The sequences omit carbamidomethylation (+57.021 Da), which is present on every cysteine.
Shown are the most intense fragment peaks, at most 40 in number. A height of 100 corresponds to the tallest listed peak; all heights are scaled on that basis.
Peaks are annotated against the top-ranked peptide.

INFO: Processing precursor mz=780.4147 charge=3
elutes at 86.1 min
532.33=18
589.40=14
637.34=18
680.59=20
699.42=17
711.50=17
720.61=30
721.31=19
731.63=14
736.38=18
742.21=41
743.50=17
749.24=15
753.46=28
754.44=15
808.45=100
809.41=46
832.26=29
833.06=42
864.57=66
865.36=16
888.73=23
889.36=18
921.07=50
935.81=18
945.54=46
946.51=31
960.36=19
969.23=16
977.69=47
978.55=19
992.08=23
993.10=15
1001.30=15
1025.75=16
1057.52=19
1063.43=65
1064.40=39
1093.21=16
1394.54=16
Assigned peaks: 711.50: y7, 808.45: y8, 945.54: y9, 731.63: y13^2, 864.57: y15^2, 921.07: y16^2, 977.69: y17^2, 742.21: y20^3, 749.24: b7, 1394.54: b12, 1001.30: b18^2, 1057.52: b19^2, 1093.21: b20^2, 992.08: b18-H2O^2, 721.31: a7, 809.41: y8 iso1, 946.51: y9 iso1
Proposed peptide: DGNVLLHEM[Oxidation]QIQHPTASLIAK[Label:13C(6)15N(2)]
Confidence in the match: 0.99
PTMs: oxidation on M9 and a heavy SILAC label on K21; Theoretical neutral mass: 2338.2195 Da; Mass error: +1.2 ppm; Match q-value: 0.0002; Protein match: T-complex protein 1 subunit zeta (CCT6A, P40227); Residues: 59-79; Order taken from the database: G2-V4, M9-Q12, T15-L18

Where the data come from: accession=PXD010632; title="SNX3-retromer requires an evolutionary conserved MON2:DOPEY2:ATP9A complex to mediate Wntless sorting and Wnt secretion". Sample from Homo sapiens. Recorded for this sample: strain: RPE-1; material: cell lysate; extract: GFP nanotrap immunoprecipitation; silac channels: GFP (light), GFP-SNX3 (medium), GFP-SNX12 (heavy). Proteolysis: trypsin. The spectra come from LTQ Orbitrap Velos, and fragmentation was by CID. Fragment masses are of low resolution, good to about 0.5 m/z.